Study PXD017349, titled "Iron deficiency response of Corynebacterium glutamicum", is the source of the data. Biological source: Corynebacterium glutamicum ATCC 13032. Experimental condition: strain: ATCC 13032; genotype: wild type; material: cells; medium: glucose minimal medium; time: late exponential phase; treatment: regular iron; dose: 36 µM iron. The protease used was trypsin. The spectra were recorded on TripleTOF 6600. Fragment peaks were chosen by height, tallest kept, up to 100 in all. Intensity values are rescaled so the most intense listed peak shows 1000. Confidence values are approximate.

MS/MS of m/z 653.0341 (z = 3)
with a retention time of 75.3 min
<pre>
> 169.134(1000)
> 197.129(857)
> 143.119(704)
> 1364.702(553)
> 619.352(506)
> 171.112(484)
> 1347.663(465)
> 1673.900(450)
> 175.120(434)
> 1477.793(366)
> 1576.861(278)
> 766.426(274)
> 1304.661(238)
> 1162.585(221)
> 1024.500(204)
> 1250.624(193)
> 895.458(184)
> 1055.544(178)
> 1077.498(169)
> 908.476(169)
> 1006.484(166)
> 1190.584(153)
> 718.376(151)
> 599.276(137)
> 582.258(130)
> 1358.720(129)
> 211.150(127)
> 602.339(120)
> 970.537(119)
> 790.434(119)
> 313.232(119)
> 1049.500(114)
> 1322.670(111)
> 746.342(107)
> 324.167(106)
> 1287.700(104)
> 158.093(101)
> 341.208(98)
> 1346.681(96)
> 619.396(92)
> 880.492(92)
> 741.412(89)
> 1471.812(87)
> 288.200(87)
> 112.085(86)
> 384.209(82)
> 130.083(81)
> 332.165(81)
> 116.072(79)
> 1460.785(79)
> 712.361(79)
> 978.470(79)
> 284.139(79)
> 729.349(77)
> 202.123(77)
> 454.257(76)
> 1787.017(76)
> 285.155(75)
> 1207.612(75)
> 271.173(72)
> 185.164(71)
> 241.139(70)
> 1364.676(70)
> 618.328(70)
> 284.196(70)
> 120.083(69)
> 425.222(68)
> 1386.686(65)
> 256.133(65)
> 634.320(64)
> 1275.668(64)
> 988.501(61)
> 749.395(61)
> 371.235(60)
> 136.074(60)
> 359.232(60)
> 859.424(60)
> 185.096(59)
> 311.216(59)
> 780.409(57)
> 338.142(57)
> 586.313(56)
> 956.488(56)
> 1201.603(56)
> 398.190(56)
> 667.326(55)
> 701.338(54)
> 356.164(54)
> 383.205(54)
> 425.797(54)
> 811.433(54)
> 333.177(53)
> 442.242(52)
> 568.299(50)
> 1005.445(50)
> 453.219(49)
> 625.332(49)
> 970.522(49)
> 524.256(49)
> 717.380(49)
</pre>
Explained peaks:
175.120 y1+ +R
288.200 y2+ +I
619.352 y5+ +PYA
766.426 y6+ +F
895.458 y7+ +E
1024.500 y8+ +E
634.320 y10++ +SR
1364.702 y11+ +P
1477.793 y12+ +I
1576.861 y13+ +V
1673.900 y14+ +P
1787.017 y15+ +L
171.112 b2+ +AV
284.196 b3+ +L
158.093 y1-NH3+
271.173 y2-NH3+
602.339 y5-NH3+
749.395 y6-NH3+
1006.484 y8-H2O+
1162.585 y9-H2O+
1250.624 y10-NH3+
625.332 y10-H2O++
1346.681 y11-H2O+
1347.663 y11-NH3+
780.409 y13-NH3++
143.119 a2+
169.134 internal PV-CO
197.129 internal PV
599.276 internal PSREE
746.342 internal PSREEF
120.083 immonium F
136.074 immonium Y
Peptide: AVLPVIPSREEFPYAIR - almost certain
Chemical formula: C92H145N23O24; Intensity explained: 60%; Bonds covered: 12 of 16; From protein: Polyribonucleotide nucleotidyltransferase (pnp, Q8NP50); Position in protein: 463-479; Protein's organism: Corynebacterium glutamicum; Precursor neutral mass: 1956.080 Da